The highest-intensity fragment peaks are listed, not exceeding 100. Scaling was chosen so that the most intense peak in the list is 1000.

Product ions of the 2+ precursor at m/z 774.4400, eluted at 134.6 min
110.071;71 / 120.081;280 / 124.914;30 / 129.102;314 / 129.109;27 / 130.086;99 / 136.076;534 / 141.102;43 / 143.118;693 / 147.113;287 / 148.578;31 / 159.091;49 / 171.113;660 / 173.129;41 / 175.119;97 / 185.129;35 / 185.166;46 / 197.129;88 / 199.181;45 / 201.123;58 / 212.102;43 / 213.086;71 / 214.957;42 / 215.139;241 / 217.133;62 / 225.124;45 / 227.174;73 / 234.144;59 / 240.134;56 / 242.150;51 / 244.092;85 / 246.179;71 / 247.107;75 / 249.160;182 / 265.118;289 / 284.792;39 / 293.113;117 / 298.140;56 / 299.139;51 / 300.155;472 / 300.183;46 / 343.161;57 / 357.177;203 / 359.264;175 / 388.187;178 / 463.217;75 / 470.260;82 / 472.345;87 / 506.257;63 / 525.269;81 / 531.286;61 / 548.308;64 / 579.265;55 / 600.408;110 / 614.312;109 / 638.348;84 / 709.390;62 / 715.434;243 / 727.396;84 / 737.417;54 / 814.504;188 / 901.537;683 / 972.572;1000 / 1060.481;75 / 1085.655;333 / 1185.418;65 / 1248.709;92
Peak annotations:
m/z 129.102: y1-H2O
m/z 130.086: y1-NH3
m/z 136.076: imm Y
m/z 143.118: a2
m/z 147.113: y1
m/z 171.113: b2
m/z 185.129: int(LA)
m/z 199.181: int(LL-CO)
m/z 227.174: int(LL)
m/z 242.150: int(QL)
m/z 244.092: int(DQ)
m/z 246.179: y2
m/z 265.118: int(EY-CO)
m/z 293.113: int(EY)
m/z 300.155: b3
m/z 343.161: int(VDQ)
m/z 357.177: int(DQL)
m/z 359.264: y3
m/z 463.217: b4
m/z 470.260: int(DQLL)
m/z 472.345: y4
m/z 600.408: y5
m/z 715.434: y6
m/z 737.417: y13-NH3(2+)
m/z 814.504: y7
m/z 901.537: y8
m/z 972.572: y9
m/z 1085.655: y10
m/z 1248.709: y11
Best candidate: GLEYLASVDQLLVK
Reliability: 0.99
Modifications: none
Chemical formula: C71H118N16O22
Monoisotopic mass: 1546.8607 Da
Mass error: +3.1 ppm
Cleavages seen: 12 of 13
Stretches of unproven order: G1-L2

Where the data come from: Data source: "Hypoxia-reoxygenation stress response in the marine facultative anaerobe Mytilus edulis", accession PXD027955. The biological material was derived from Mytilus edulis. Sample conditions: material: digestive gland mitochondria; extract: phosphoprotein enrichment; treatment: hypoxia-reoxygenation (10 min anoxia, 15 min reoxygenation). Digestion enzyme: trypsin. Data acquired on Q Exactive.